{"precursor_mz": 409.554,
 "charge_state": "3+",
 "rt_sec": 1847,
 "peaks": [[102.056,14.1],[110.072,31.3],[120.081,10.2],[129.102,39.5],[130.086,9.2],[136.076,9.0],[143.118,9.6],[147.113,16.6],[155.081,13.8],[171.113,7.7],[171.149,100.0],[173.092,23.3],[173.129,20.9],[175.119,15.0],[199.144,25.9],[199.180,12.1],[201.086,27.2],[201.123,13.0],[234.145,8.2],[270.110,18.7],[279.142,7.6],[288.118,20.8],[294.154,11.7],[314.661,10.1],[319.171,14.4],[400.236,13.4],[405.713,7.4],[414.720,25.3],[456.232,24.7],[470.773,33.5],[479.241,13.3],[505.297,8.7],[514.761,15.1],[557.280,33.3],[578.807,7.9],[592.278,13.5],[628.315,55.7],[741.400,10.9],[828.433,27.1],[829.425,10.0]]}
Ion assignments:
171.149 a2
628.315 y6
557.280 y5
110.072 imm. H
201.086 internal AE
828.433 y8
199.144 b2
414.720 y8++
456.232 y4
173.092 internal AT
173.129 internal SL-CO
288.118 internal AES
270.110 internal AES-H2O
514.761 y10++
175.119 y1
319.171 y3
102.056 imm. E
155.081 internal AT-H2O
479.241 y9++
201.123 internal SL
741.400 y7
314.661 y6++
143.118 internal VA-CO
171.113 internal VA
279.142 y5++
405.713 y8-H2O++
Interpretation: VVAESLATHSGR, 99%
Intensity explained: 74%
Backbone bonds with an ion: 9 of 11
Protein's organism: Mus musculus
Neutral mass: 1225.640 Da
Residues whose order the peaks leave open: S10-G11

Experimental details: The analysed material came from Mus musculus. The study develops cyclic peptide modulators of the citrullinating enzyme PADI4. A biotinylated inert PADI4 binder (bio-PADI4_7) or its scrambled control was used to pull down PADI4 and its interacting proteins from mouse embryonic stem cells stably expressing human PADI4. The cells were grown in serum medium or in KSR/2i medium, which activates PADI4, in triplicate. Sample conditions: strain: E14 mouse embryonic stem cells; material: cell lysate; genotype: stable expression of human PADI4; extract: cyclic peptide pull-down. Peptides were generated by digestion with trypsin. Note that the data were acquired on Q Exactive with HCD fragmentation.